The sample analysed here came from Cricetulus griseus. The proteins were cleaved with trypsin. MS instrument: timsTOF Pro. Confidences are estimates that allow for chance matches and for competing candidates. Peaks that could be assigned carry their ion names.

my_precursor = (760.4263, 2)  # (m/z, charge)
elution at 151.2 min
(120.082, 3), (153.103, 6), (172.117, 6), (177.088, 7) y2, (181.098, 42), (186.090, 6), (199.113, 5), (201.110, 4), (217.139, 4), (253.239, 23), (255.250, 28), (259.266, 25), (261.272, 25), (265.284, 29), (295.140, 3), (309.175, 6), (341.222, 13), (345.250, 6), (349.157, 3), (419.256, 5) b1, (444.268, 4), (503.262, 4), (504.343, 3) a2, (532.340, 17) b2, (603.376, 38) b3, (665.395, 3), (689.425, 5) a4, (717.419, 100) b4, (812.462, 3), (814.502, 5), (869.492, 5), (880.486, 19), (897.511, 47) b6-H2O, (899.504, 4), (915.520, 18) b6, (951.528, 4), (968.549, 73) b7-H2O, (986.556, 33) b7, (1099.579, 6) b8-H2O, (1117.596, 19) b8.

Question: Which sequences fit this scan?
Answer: [+304.2071]-NIANPTAMLLSA (very high)

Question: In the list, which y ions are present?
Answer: y2.